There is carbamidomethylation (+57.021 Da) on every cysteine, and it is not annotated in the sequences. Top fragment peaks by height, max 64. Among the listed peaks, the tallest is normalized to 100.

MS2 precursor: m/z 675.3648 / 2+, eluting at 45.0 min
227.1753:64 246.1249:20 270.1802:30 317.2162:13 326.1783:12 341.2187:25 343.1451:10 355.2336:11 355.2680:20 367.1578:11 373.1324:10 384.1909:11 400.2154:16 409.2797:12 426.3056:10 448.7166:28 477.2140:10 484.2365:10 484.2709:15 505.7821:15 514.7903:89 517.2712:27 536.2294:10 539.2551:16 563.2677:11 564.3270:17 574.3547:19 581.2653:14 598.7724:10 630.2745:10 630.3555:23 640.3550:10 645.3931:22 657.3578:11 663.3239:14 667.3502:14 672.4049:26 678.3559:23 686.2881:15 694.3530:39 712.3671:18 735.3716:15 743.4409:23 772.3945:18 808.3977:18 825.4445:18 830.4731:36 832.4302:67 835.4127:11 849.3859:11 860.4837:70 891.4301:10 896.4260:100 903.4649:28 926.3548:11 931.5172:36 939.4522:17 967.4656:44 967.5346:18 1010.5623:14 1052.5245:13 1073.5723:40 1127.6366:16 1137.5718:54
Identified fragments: y(8) = 896.43, y(8)-CH4SO = 832.43, y(11) = 1137.57, y(9) = 967.47, y(11)-CH4SO = 1073.57, b(3) = 270.18, y(9)-CH4SO = 903.46, y(8)++ = 448.72, int(VGLA) = 341.22, y(5) = 539.26, y(6) = 686.29, y(7)-CH4SO = 735.37, y(9)++ = 484.24
Match: LVGLAPLM(+15.99)GSYGR (prob. 0.99)
Elemental formula: C60H100N16O17S
Theoretical neutral mass: 1348.7173 Da
Share of listed intensity explained: 32%
Bonds covered: 6 of 12
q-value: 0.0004
Measured neutral mass: 1348.715 Da

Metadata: Origin (species): Arabidopsis thaliana. Experimental condition: extract: IgG bead affinity purification, in-gel tryptic digest. The digest was prepared with trypsin. Which instrument? maXis.